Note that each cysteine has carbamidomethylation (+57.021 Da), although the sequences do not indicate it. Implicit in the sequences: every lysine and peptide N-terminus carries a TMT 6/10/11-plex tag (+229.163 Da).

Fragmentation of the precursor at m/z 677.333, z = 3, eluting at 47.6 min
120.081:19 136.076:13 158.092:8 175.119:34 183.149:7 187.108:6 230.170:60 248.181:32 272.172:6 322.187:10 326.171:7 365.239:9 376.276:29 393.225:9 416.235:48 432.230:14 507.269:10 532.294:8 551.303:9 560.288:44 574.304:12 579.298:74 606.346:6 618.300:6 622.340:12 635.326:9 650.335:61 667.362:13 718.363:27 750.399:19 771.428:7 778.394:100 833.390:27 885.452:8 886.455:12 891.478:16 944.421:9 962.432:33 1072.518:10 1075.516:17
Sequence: ADYAQLLEDM[Oxidation]QNAFR (prob. 0.99)
Molecular formula: C85[13C]4H137N22[15N]O29S | Theoretical neutral mass: 2028.9778 Da | Cleavages seen: 10 of 14 | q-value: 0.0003 | Protein: V-type proton ATPase catalytic subunit A (Atp6v1a, A0A1W2Q641) | Organism: Rattus norvegicus | Observed mass: 2028.977 Da | Residues the ladder does not order: A1-D2, L7-M10
Peak assignments: 120.081 = immonium F, 136.076 = immonium Y, 158.092 = y1-NH3+, 175.119 = y1+, 230.170 = cleaved tag, 322.187 = y2+, 393.225 = y3+, 416.235 = b2+, 507.269 = y4+, 551.303 = a3+, 579.298 = b3+, 618.300 = y5-NH3+, 622.340 = a4+, 635.326 = y5+, 650.335 = b4+, 718.363 = y6-CH4SO+, 750.399 = a5+, 778.394 = b5+, 833.390 = y7-CH4SO+, 891.478 = b6+, 962.432 = y8-CH4SO+, 1075.516 = y9-CH4SO+

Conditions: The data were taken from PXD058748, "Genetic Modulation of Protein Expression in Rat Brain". In terms of species, the sample is from Rattus norvegicus. Experimental condition: material: whole brain. The digest was prepared with trypsin. Fragmentation by HCD; spectra measured on Orbitrap Fusion.